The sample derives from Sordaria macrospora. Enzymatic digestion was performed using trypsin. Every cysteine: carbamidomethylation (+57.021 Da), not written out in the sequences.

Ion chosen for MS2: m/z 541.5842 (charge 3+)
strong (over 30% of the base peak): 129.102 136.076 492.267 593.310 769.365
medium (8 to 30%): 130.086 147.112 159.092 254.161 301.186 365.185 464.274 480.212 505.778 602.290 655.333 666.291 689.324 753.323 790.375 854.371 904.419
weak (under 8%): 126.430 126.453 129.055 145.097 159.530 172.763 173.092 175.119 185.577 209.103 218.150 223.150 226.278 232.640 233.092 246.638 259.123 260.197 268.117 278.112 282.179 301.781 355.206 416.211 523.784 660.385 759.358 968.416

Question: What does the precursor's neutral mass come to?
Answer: Neutral mass: 1621.731 Da; formula: (m/z − 1.00728) × 3.

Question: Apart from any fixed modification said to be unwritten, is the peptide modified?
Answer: Yes. Present: oxidation on M11.

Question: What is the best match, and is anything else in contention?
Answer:
  RPTHYNTSWDM[Oxidation]AK (99%)

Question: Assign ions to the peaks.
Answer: 147.11 [y1], 218.15 [y2], 365.19 [y3], 480.21 [y4], 666.29 [y5], 753.32 [y6], 854.37 [y7], 968.42 [y8], 254.16 [b2], 355.21 [b3], 492.27 [b4], 246.64 [b4++], 655.33 [b5], 129.10 [y1-H2O], 130.09 [y1-NH3], 301.19 [y3-CH4SO], 416.21 [y4-CH4SO], 602.29 [y5-CH4SO], 689.32 [y6-CH4SO], 790.38 [y7-CH4SO], 904.42 [y8-CH4SO], 464.27 [a4], 278.11 [YN internal], 136.08 [immonium Y], 159.09 [immonium W]

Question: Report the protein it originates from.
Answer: Alpha-mannosidase (SMACR_00353, A0A8S8ZHH8), residues 869 to 881.